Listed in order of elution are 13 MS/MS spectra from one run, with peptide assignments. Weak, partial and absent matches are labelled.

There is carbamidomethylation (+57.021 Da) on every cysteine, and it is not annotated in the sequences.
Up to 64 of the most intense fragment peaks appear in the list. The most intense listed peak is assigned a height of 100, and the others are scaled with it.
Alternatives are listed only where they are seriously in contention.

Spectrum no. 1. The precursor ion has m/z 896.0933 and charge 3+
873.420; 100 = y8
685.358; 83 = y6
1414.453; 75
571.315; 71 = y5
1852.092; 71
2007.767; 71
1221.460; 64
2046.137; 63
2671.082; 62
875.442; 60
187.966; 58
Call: LKPEEYQGGTFTISNM(ox)GMNPAVER via the M+1 peak
Probability: 55%

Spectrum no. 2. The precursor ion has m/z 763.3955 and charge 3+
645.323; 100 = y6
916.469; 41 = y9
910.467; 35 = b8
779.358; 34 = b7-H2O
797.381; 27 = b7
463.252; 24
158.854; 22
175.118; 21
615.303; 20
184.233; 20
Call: EHTTLSQIPTYVTAVPNGTEK via the M+2 peak
Probability: 60%

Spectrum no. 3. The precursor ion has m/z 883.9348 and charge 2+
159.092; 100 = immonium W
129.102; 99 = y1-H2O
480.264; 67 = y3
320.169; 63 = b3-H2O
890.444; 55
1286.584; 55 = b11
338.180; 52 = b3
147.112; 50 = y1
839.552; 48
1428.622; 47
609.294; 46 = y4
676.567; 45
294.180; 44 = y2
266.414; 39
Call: LSHTFNESQIEWFK via the M+1 peak
Probability: 90%
Mods: none; Monoisotopic mass: 1764.8471 Da; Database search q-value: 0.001; Residues whose order the peaks leave open: L1-H3, T4-I10

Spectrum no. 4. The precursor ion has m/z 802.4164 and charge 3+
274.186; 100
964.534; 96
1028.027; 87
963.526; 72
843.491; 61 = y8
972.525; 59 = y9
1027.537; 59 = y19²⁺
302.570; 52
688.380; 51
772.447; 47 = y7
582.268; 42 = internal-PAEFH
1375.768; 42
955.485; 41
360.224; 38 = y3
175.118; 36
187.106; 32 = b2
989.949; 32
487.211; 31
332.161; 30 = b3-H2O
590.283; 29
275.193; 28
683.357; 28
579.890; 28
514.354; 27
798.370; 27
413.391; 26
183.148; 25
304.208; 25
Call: VSYPAEFHSQTAIEAAEIVNVK via the M+2 peak
Probability: 90%
Mods: none; Monoisotopic mass: 2402.2118 Da; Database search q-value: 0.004; Residues whose order the peaks leave open: V1-S2, P4-I13, A16-V19, N20-K22

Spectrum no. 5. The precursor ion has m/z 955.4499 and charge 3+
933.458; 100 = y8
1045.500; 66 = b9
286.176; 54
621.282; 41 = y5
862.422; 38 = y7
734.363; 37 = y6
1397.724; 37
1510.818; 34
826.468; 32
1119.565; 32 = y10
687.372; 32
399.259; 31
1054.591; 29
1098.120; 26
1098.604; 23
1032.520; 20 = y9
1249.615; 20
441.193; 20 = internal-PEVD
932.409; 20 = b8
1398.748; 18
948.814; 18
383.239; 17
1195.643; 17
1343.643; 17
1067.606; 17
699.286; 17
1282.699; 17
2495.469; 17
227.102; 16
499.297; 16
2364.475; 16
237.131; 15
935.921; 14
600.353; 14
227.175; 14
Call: KTEEVSEELPEVDEESVAQLSEETR via the M+2 peak
Probability: 90%
Mods: none; Monoisotopic mass: 2861.3302 Da; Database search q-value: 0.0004; Residues whose order the peaks leave open: K1-E8, P10-E15, S21-R25

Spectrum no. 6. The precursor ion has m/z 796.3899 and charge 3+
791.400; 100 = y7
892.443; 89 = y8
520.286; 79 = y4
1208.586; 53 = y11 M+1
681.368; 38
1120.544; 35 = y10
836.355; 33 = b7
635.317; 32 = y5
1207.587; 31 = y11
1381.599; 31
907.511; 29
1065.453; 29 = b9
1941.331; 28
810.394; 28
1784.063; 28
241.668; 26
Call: YHTAAEYTQISDITGVDFPTR via the M+2 peak
Probability: 90%
Mods: none; Monoisotopic mass: 2384.1285 Da; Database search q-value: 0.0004; Residues whose order the peaks leave open: Y1-Y7, T8-Q9, D12-I13, G15-V16, F18-R21

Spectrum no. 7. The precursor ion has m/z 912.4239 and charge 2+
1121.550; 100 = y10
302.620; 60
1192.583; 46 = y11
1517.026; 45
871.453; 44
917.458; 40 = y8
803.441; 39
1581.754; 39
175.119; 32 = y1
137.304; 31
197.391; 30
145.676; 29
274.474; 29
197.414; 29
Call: QLCDNAGFDATDILNR via the M+1 peak
Probability: 90%
Mods: only the fixed ones; Monoisotopic mass: 1821.8316 Da; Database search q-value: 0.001; Residues whose order the peaks leave open: Q1-N5, G7-F8, D9-N15

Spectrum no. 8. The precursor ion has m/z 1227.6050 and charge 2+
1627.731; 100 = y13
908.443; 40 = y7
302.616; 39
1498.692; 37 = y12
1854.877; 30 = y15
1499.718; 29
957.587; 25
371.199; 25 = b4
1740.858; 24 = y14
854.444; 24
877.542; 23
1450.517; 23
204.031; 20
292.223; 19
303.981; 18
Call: VGVDVENIESFNIENETFIER via the M+1 peak
Probability: 90%
Mods: none; Monoisotopic mass: 2452.1758 Da; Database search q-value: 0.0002; Residues whose order the peaks leave open: V1-D4, V5-E6, S10-E14, N15-R21

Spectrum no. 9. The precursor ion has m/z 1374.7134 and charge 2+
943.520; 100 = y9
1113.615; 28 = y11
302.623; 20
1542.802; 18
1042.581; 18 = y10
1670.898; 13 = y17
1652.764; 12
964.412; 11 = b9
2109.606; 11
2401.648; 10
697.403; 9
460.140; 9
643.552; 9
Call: LSYDEVDAAIQGTSALAVPGITADTLR via the M+1 peak
Probability: 60%

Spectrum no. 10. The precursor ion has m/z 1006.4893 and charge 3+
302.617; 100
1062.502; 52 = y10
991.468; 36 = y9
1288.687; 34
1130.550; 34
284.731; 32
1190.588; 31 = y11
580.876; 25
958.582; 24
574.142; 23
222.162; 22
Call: IDLNDGEWADLPN(deam)FLLQAASTGNKEER
Probability: 25%
Alternatives: IDLN(deam)DGEWADLPNFLLQAASTGNKEER (confidence 25%); IDLNDGEWADLPNFLLQAASTGNKEER via the M+1 peak (confidence 10%)

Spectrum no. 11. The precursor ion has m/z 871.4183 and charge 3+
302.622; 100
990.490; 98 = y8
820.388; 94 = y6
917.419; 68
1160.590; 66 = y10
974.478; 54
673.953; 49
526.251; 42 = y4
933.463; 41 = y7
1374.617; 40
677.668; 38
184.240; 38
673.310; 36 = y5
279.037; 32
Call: ATQGPVFGSTDNFEGLGIFFDTYK via the M+1 peak
Probability: 90%
Mods: none; Monoisotopic mass: 2610.2278 Da; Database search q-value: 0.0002; Residues whose order the peaks leave open: A1-E14, G15-L16, D21-K24

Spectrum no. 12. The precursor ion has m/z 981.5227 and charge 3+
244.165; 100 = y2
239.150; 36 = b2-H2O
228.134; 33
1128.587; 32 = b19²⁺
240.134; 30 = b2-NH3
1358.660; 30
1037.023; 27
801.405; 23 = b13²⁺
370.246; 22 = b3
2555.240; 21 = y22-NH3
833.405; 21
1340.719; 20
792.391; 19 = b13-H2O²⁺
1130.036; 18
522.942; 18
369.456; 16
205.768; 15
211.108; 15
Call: QKIETELEKVCQDVLDVLDESLIPK via the M+1 peak
Probability: 60%

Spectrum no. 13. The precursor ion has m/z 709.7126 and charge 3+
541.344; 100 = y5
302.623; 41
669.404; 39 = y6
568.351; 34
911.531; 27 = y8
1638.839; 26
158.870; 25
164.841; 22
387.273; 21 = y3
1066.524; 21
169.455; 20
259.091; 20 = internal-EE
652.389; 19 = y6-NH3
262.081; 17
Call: VWEELSDILEEIQPGVLR via the M+2 peak
Probability: 60%

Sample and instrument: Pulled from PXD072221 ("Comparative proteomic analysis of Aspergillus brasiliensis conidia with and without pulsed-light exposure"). The sample under study is from Aspergillus brasiliensis CBS 101740. Sample conditions: strain: CBS 101740; material: conidia; treatment: pulsed light; dose: 1.24 J/cm2. The enzyme used for digestion was trypsin. Spectra were acquired on Q Exactive HF.